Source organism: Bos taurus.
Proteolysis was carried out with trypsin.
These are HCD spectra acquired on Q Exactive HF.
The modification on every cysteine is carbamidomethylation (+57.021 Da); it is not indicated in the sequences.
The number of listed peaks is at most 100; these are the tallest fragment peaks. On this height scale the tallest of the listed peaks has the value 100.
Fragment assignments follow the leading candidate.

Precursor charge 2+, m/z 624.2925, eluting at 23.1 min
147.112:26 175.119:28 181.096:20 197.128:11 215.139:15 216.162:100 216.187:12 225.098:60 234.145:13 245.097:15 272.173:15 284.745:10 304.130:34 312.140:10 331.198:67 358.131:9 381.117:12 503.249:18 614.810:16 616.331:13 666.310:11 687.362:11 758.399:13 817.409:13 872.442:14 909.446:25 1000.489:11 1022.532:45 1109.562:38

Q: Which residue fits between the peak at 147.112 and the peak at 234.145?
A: The gap amounts to 87.033; the matching residue is serine (S) at residue mass 87.032.

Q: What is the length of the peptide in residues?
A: 12 residues long.

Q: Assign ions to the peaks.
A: 147.11 [y1]; 234.15 [y2]; 331.20 [y3]; 503.25 [y5]; 616.33 [y6]; 687.36 [y7]; 758.40 [y8]; 872.44 [y9]; 245.10 [b2]; 181.10 [b2-CH4SO]; 312.14 [b3-CH4SO]; 358.13 [b3-H2O]

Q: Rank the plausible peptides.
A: M[Oxidation]PMNAALGDPSK
Chance of being right: 0.90
Could also be: MPM[Oxidation]NAALGDPSK [0.10]